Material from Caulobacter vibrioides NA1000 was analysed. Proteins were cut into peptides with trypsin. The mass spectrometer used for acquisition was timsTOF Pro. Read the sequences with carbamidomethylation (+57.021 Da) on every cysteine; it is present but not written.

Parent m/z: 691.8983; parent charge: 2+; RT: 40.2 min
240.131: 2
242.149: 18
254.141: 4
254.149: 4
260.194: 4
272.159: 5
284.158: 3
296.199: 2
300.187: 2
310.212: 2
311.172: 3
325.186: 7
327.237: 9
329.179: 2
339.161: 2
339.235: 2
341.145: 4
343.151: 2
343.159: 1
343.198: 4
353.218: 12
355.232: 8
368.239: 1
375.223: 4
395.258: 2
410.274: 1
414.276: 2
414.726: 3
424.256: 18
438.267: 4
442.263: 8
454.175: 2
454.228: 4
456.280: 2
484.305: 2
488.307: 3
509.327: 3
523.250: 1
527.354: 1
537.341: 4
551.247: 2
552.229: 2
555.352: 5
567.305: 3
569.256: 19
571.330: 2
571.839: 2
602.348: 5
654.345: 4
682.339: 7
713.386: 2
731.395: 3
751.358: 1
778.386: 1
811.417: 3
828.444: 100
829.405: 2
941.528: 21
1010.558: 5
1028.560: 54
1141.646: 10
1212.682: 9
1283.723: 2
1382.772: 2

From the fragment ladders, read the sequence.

With m/z 691.8983 and charge 2+, the precursor has a neutral mass of 1381.782 Da.

y series, read from the C-terminus, beginning at water plus a proton (19.018):
y2 260.194: +241.176 = maybe K + L/I; order not shown
y3 375.223: +115.029 = D
y4 488.307: +113.084 = L/I
y5 602.348: +114.041 = N
y6 731.395: +129.047 = E
y7 828.444: +97.049 = P
y8 941.528: +113.084 = L/I
y9 1028.560: +87.032 = S
y10 1141.646: +113.086 = L/I
y11 1212.682: +71.036 = A
y12 1283.723: +71.041 = A
Gap from the last y ion to MH+: 99.07 = V

The b series is read from the N-terminus and starts from a proton (1.007):
b? 242.149: +241.142 = maybe L/I + Q; order not shown
b? 355.232: +113.083 = L/I
b? 442.263: +87.031 = S
b? 555.352: +113.089 = L/I

That gives VAALSLPENLD[241.176 Da]; these steps do not settle the rest. Leu and Ile weigh the same, so both are written L.

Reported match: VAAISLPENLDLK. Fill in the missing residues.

The gap of 241.176 is LK, calculated 241.179.
The peptide's calculated mass is 1381.782 Da.

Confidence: almost certain
Explained peaks: 260.194 [y2], 375.223 [y3], 488.307 [y4], 602.348 [y5], 731.395 [y6], 828.444 [y7], 414.726 [y7²⁺], 941.528 [y8], 1028.560 [y9], 1141.646 [y10], 571.330 [y10²⁺], 1212.682 [y11], 1283.723 [y12], 242.149 [b3], 355.232 [b4], 442.263 [b5], 555.352 [b6], 713.386 [y6-H2O], 811.417 [y7-NH3], 1010.558 [y9-H2O], 424.256 [b5-H2O], 537.341 [b6-H2O], 327.237 [a4], 527.354 [a6], 254.149 [internal AIS-H2O], 272.159 [internal AIS], 341.145 [internal PEN], 343.159 [internal NLD], 343.198 [internal AAIS], 454.228 [internal LPEN], 569.256 [internal PENLD], 682.339 [internal PENLDL]